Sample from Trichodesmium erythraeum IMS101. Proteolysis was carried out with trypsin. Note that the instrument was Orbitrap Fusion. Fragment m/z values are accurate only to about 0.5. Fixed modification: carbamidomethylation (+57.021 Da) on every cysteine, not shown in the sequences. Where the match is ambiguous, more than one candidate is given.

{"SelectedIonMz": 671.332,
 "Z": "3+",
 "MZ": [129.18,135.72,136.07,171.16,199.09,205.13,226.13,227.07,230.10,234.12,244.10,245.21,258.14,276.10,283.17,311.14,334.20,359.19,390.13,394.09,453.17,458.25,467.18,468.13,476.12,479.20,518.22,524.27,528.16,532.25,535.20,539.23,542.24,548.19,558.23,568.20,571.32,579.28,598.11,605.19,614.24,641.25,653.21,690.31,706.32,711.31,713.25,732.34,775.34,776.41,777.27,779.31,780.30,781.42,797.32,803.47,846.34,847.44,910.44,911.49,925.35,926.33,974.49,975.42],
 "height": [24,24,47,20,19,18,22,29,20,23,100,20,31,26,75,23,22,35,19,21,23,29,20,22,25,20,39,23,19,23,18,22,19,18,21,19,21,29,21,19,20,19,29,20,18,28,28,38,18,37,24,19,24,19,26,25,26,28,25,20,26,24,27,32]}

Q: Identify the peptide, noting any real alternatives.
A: YFGEATQQLGAAGM[Oxidation]LVDPK
Conf.: 0.99
Alternatives: none

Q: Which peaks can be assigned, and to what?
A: immonium Y at 136.07, y2-H2O at 226.13, y2-NH3 at 227.07, y2 at 244.10, a2 at 283.17, b2 at 311.14, y3 at 359.19, y4 at 458.25, b10++ at 548.19, b5 at 568.20, y5 at 571.32, a6 at 641.25, y7 at 775.34, b7-H2O at 779.31, b7-NH3 at 780.30, b7 at 797.32, y8 at 846.34, b8 at 925.35, y10 at 974.49